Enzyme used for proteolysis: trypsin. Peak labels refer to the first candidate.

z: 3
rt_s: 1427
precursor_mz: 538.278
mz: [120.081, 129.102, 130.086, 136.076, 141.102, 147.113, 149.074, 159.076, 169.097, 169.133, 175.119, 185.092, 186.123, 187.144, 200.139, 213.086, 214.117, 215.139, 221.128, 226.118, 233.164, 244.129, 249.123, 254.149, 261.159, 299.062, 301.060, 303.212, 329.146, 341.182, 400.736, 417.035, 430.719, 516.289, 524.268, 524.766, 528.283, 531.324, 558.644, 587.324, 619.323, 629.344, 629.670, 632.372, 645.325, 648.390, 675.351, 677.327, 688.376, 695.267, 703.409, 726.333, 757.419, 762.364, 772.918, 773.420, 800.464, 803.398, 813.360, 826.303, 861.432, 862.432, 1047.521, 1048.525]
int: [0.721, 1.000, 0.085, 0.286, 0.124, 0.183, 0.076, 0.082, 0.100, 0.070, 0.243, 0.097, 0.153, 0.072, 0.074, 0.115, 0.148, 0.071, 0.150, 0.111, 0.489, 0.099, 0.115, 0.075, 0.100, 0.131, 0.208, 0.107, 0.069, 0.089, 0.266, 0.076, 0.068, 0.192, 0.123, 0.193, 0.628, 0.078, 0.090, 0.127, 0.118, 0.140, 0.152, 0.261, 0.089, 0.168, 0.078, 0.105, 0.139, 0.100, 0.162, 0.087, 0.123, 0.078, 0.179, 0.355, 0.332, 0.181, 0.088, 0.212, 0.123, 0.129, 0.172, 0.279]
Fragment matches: [(147.113, "y1 +K"), (303.212, "y2 +R"), (531.324, "y4 +ID"), (632.372, "y5 +T"), (703.409, "y6 +A"), (800.464, "y7 +P"), (400.736, "y7^2"), (726.333, "b6"), (813.360, "b7 +S"), (129.102, "y1-18"), (130.086, "y1-17"), (120.081, "Imm-F")]
Peptide: MKTFM(+15.99)ASPATIDRK [moderate]; else M(+15.99)KTFMASPATIDRK [very weak]
The site of the modification is ambiguous.
Precursor neutral mass: 1611.812 Da